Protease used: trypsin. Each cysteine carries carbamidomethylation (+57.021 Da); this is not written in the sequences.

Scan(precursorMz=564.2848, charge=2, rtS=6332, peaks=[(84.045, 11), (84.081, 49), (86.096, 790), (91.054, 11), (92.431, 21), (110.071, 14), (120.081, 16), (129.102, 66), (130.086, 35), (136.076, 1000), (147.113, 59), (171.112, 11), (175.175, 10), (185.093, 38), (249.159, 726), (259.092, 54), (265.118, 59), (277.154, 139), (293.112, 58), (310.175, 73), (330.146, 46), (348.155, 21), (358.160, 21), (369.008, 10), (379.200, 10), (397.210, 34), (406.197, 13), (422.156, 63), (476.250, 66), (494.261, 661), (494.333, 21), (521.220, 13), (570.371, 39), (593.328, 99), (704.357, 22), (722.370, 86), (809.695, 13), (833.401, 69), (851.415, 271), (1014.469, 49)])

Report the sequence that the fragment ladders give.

For the precursor at m/z 564.2848 in charge state 2+, the neutral mass is 1126.555 Da.

y series, read from the C-terminus, starting from water plus a proton (19.018):
y1 147.113: +128.095 = K
y2 310.175: +163.062 = Y
y3 397.210: +87.035 = S
y4 494.261: +97.051 = P
y5 593.328: +99.067 = V
y6 722.370: +129.042 = E
y7 851.415: +129.045 = E
y8 1014.469: +163.054 = Y
The gap from the last y ion to the whole peptide (MH+) is 113.09, which corresponds to L/I

b series (read from the N-terminus; start 1.007, a proton):
b2 277.154: +276.147 = possibly L/I + Y
b3 406.197: +129.043 = E

Peptide match LYEEVPSYK; calc. mass 1126.555 Da. The mass differences alone cannot distinguish L from I.

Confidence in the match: 99%
Marked peaks: [(84.045, "imm E-H2O"), (84.081, "imm K-NH3"), (86.096, "imm L/I"), (129.102, "y1-H2O"), (130.086, "y1-NH3"), (136.076, "imm Y"), (147.113, "y1"), (185.093, "internal PS"), (249.159, "a2"), (259.092, "internal EE"), (265.118, "internal YE-CO"), (277.154, "b2"), (293.112, "internal YE"), (310.175, "y2"), (330.146, "internal PSY-H2O"), (348.155, "internal PSY"), (358.160, "internal EEV"), (379.200, "y3-H2O"), (397.210, "y3"), (406.197, "b3"), (422.156, "internal YEE"), (476.250, "y4-H2O"), (494.261, "y4"), (521.220, "internal YEEV"), (593.328, "y5"), (704.357, "y6-H2O"), (722.370, "y6"), (833.401, "y7-H2O"), (851.415, "y7"), (1014.469, "y8")]